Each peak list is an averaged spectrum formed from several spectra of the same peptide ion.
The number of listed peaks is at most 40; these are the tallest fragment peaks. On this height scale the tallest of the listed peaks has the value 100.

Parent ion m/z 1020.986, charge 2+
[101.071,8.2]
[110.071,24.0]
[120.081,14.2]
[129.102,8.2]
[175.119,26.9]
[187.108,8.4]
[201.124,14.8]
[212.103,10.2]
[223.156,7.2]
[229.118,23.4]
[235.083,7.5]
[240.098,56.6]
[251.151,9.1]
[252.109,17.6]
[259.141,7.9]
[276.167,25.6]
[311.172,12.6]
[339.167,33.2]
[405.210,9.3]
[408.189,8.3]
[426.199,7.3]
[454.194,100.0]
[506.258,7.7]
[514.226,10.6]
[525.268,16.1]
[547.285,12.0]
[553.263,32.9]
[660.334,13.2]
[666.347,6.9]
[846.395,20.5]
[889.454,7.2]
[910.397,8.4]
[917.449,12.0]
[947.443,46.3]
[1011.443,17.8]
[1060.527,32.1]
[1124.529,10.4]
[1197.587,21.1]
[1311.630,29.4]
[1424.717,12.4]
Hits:
1. Q(-17.03)QVDVINHLTGEAM(+15.99)TETR | 99%
Matched intensity: 86% | Protein match: Glyoxalase ElbB (elbB, P0ABU5) | Position in protein: 44-61 | Taxon: Escherichia coli | Order taken from the database: Q1-Q2, N7-H8, G11-M14
What each peak is:
| m/z | ion |
|---|---|
| 175.119 | y1 |
| 276.167 | y2 |
| 405.210 | y3 |
| 506.258 | y4 |
| 910.397 | y8 |
| 1011.443 | y9 |
| 1124.529 | y10 |
| 240.098 | b2 |
| 339.167 | b3 |
| 454.194 | b4 |
| 553.263 | b5 |
| 666.347 | b6 |
| 917.449 | b8 |
| 259.141 | y2-17 |
| 660.334 | y6-64 |
| 846.395 | y8-64 |
| 947.443 | y9-64 |
| 1060.527 | y10-64 |
| 1197.587 | y11-64 |
| 1311.630 | y12-64 |
| 1424.717 | y13-64 |
| 212.103 | a2 |
| 311.172 | a3 |
| 426.199 | a4 |
| 525.268 | a5 |
| 889.454 | a8 |
| 223.156 | int. HL-28 |
| 251.151 | int. HL |
| 252.109 | int. NH |
| 101.071 | immonium Q |
| 110.071 | immonium H |

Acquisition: Origin (species): Escherichia coli. Precursor fragmentation: HCD.